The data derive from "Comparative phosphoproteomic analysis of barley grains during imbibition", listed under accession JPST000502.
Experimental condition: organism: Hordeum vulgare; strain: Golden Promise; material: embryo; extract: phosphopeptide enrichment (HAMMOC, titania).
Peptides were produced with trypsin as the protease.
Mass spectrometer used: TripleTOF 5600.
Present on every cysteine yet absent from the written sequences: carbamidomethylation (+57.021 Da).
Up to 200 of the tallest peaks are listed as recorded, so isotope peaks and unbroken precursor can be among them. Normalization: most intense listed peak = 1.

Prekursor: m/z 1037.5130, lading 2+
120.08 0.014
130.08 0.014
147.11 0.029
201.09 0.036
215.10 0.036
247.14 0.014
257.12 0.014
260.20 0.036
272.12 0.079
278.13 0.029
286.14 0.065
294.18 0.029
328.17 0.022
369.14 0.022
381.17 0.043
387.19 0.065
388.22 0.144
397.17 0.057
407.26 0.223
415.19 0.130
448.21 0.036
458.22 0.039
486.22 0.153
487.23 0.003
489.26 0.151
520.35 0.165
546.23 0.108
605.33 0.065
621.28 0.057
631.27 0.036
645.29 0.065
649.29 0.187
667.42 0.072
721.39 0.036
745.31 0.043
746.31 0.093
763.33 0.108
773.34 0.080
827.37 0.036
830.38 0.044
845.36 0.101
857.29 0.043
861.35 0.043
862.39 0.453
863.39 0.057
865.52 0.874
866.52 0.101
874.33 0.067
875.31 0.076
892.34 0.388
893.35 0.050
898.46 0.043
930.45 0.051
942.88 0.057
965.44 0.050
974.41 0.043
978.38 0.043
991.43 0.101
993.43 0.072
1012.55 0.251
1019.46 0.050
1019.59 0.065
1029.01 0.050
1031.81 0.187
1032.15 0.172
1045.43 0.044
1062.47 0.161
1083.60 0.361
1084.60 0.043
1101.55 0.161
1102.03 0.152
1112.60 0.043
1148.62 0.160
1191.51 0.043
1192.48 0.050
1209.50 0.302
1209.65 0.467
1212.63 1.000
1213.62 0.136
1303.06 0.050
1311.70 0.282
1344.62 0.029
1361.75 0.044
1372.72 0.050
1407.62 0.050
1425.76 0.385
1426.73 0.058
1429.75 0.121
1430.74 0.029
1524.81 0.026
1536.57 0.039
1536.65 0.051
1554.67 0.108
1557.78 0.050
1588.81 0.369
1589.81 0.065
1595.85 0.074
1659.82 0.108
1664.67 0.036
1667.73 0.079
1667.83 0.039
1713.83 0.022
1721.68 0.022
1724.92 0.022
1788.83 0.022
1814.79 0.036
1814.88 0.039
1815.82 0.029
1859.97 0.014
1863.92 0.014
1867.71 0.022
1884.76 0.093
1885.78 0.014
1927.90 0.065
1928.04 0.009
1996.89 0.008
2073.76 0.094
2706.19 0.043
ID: DVAEAYNVEAM(+15.99)PTFLFIK (confidence 0.99)
Monoisotopic mass: 2073.0129 Da | Mass error: -0.7 ppm | Share of listed intensity explained: 63% | Cleavages seen: 15 of 17 | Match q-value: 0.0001 | Precursor neutral mass: 2073.011 Da | Order taken from the database: D1-V2, P12-T13
Explained peaks: y1-17 at 130.08, y1 at 147.11, int AE at 201.09, b2 at 215.10, y2 at 260.20, int AEA at 272.12, b3 at 286.14, a4 at 387.19, b4-18 at 397.17, y3 at 407.26, b4 at 415.19, b5 at 486.22, b5 M+1 at 487.23, y4 at 520.35, a6 at 621.28, b6-18 at 631.27, b6 at 649.29, y5 at 667.42, b7-18 at 745.31, b7-17 at 746.31, b7 at 763.33, b8-17 at 845.36, b8 at 862.39, b8 M+1 at 863.39, y7 at 865.52, y7 M+1 at 866.52, y16-64^2 at 898.46, y16^2 at 930.45, b9-17 at 974.41, b9 at 991.43, y8 at 1012.55, y9-64 at 1019.59, p-17^2 at 1029.01, b10-17 at 1045.43, b10 at 1062.47, y9 at 1083.60, y9 M+1 at 1084.60, b11-18 at 1191.51, b11-17 at 1192.48, b11 at 1209.50, y10 at 1212.63, y11 at 1311.70, y12-64 at 1361.75, b13 at 1407.62, y12 at 1425.76, y13-64 at 1524.81, b14-18 at 1536.65, b14 at 1554.67, y13 at 1588.81, y13 M+1 at 1589.81, y14-64 at 1595.85, y14 at 1659.82, b15 at 1667.73, b17-64 at 1863.92, b17 at 1927.90